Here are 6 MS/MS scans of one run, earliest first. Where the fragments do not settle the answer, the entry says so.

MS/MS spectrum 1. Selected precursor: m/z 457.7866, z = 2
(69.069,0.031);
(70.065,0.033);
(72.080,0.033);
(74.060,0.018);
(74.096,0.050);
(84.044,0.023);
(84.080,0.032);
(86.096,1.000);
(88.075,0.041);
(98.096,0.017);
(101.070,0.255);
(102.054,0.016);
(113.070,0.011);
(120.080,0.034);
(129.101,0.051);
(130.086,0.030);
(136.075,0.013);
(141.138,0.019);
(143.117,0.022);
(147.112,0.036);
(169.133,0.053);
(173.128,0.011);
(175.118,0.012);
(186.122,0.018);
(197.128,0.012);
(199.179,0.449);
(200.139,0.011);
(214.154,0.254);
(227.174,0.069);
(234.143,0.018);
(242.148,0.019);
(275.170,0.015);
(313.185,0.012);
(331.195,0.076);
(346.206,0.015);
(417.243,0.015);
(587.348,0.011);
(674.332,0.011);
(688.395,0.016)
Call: IITGLAAGAK (confidence 90%)
Precursor mass error: -1.1 ppm
Bond coverage: 6 of 9
Precursor neutral mass: 913.559 Da
Interpreted peaks:
- imm(T), 74.060
- imm(K-NH3), 84.080
- imm(L/I), 86.096
- y(1)-H2O, 129.101
- y(1)-NH3, 130.086
- y(1), 147.112
- a(2), 199.179
- y(2)-H2O, 200.139
- b(2), 227.174
- int. GLA, 242.148
- y(3), 275.170
- int. GLAA, 313.185
- y(4), 346.206
- y(5), 417.243
- y(7), 587.348
- y(8), 688.395

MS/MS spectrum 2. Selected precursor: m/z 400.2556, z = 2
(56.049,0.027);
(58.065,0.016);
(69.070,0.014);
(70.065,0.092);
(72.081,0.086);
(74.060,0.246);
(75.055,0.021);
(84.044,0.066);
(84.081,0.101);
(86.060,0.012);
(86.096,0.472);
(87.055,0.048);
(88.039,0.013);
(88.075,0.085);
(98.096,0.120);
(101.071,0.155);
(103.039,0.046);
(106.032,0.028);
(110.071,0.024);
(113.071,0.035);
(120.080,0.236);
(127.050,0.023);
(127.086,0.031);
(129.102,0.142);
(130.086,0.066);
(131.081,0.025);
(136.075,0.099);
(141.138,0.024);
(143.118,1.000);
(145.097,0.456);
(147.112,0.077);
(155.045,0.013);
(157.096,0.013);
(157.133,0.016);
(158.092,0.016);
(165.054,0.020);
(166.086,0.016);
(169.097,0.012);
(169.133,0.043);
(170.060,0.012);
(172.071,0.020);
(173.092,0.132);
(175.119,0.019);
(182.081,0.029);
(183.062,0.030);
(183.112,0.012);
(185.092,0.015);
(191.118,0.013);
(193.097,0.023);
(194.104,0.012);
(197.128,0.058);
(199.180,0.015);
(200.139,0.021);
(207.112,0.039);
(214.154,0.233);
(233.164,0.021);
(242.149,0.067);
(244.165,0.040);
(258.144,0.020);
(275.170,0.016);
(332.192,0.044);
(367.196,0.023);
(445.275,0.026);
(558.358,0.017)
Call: unknown
Precursor neutral mass: 798.497 Da

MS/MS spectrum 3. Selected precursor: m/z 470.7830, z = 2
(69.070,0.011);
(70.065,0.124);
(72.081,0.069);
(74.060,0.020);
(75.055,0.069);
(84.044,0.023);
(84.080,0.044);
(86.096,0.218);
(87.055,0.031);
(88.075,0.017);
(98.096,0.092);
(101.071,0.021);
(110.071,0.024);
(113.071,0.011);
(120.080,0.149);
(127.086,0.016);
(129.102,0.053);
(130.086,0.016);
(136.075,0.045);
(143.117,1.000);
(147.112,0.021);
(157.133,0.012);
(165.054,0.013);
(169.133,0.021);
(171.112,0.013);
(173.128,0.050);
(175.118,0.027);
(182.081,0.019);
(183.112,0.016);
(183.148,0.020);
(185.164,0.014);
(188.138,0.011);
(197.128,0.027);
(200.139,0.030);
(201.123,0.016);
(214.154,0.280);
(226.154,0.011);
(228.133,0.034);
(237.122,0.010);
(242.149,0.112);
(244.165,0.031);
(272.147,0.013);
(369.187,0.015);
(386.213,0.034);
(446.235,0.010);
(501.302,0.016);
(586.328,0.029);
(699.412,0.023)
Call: (+57.02)-LAISIPNR (confidence 50%)
Precursor neutral mass: 939.551 Da
Interpreted peaks:
- imm(P), 70.065
- imm(L/I), 86.096
- imm(N), 87.055
- a(1), 143.117
- b(1), 171.112
- int. IS-CO, 173.128
- y(1), 175.118
- int. IS-H2O, 183.112
- int. IS, 201.123
- a(2), 214.154
- b(2), 242.149
- y(3)-NH3, 369.187
- y(3), 386.213
- y(5), 586.328
- y(6), 699.412

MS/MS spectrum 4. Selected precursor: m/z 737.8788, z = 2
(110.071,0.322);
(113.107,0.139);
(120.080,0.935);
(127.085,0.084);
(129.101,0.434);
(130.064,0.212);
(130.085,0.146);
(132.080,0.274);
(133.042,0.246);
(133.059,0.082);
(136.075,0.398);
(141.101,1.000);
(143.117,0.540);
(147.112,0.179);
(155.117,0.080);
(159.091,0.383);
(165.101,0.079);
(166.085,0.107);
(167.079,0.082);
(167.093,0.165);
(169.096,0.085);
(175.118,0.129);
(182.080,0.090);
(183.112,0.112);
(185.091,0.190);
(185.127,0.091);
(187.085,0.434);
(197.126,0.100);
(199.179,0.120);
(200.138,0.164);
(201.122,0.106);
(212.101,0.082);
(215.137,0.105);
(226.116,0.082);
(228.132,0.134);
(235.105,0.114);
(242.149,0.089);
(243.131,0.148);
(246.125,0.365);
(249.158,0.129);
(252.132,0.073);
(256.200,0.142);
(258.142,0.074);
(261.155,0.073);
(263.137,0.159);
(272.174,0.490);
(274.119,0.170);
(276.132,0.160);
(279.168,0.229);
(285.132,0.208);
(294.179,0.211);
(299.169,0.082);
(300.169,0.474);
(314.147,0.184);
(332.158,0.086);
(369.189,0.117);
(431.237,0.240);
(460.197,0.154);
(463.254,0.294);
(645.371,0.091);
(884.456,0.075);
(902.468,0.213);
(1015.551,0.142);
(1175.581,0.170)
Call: LWC(+57.02)IEQTLHFK (confidence 99%)
Precursor mass error: -0.5 ppm
Bond coverage: 7 of 10
Precursor neutral mass: 1473.743 Da
Interpreted peaks:
- imm(H), 110.071
- imm(F), 120.080
- y(1)-H2O, 129.101
- y(1)-NH3, 130.085
- imm(C(cam)), 133.042
- y(1), 147.112
- imm(W), 159.091
- a(2), 272.174
- y(2), 294.179
- b(2), 300.169
- y(3), 431.237
- b(3), 460.197
- y(5), 645.371
- y(7)-H2O, 884.456
- y(7), 902.468
- y(8), 1015.551
- y(9), 1175.581

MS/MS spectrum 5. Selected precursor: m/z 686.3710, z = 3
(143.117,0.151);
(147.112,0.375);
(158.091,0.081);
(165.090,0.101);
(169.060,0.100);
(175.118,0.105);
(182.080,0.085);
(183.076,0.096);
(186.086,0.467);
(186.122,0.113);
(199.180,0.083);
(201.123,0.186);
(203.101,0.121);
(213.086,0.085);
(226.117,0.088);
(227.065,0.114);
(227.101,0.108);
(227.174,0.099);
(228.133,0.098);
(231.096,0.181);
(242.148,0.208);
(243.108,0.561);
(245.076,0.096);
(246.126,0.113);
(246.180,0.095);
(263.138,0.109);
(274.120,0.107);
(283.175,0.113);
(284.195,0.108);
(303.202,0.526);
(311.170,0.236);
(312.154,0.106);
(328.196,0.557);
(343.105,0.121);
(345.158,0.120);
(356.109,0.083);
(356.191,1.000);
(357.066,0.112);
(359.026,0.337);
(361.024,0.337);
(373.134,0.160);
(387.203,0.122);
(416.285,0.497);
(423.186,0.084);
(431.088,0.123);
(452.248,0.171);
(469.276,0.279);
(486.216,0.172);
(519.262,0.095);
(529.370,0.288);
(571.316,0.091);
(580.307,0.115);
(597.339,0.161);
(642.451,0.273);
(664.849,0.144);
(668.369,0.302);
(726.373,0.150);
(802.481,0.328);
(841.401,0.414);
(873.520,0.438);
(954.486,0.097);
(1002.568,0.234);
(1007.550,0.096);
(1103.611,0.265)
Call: (+57.02)-AGGILQEDITEAC(+57.02)LILGVK (confidence 75%)
Precursor neutral mass: 2056.091 Da
Interpreted peaks:
- y(1), 147.112
- a(2), 158.091
- b(2), 186.086
- int. IL-CO, 199.180
- int. TE-CO, 203.101
- int. TE-H2O, 213.086
- int. ED-H2O, 227.065
- int. IL, 227.174
- int. GGI, 228.133
- int. TE, 231.096
- int. LQ, 242.148
- b(3), 243.108
- int. ED, 245.076
- int. C(+57.02)L-CO, 246.126
- y(2), 246.180
- int. C(+57.02)L, 274.120
- int. GIL, 284.195
- y(3), 303.202
- a(4), 328.196
- int. AC(+57.02)L, 345.158
- b(4), 356.191
- int. QED, 373.134
- int. C(+57.02)LI, 387.203
- y(4), 416.285
- b(5), 469.276
- int. LQED, 486.216
- y(5), 529.370
- b(6)-NH3, 580.307
- b(6), 597.339
- y(6), 642.451
- b(7), 726.373
- y(7), 802.481
- b(8), 841.401
- y(8), 873.520
- b(9), 954.486
- y(9), 1002.568
- y(10), 1103.611

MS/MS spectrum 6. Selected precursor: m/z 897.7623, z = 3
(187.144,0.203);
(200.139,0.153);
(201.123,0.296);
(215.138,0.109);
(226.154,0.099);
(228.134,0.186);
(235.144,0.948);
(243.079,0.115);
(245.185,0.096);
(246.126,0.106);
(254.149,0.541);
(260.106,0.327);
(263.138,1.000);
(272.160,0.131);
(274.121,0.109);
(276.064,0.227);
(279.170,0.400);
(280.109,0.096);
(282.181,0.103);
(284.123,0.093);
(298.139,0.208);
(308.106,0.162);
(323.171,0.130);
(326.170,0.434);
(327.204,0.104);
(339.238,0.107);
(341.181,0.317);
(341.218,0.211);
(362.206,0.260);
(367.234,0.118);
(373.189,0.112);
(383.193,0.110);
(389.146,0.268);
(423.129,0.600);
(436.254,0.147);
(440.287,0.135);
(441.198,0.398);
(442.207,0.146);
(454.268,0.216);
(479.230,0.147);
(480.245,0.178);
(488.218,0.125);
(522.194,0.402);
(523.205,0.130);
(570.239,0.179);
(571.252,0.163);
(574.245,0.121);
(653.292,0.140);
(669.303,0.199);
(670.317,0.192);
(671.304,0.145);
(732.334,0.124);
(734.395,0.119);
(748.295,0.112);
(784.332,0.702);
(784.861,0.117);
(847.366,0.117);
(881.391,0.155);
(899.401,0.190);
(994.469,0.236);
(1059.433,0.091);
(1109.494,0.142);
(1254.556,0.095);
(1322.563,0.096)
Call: YVVC(+57.02)FDPLDGSSNIDC(+57.02)LVSIGTIF (confidence 90%)
Precursor mass error: +1.6 ppm
Bond coverage: 8 of 23
Precursor neutral mass: 2690.265 Da
Interpreted peaks:
- a(2), 235.144
- int. IGT-H2O, 254.149
- b(2), 263.138
- int. IGT, 272.160
- y(2), 279.170
- int. DPL, 326.170
- b(3), 362.206
- int. C(+57.02)LV, 373.189
- int. PLDG, 383.193
- int. IDC(+57.02), 389.146
- int. C(+57.02)FD, 423.129
- int. DPLD, 441.198
- int. DC(+57.02)LV, 488.218
- b(5), 669.303
- b(6), 784.332
- b(7), 881.391
- b(8), 994.469
- b(9), 1109.494
- b(12)-H2O, 1322.563

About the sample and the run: Protease for the digest: trypsin. Peptides were fragmented with HCD.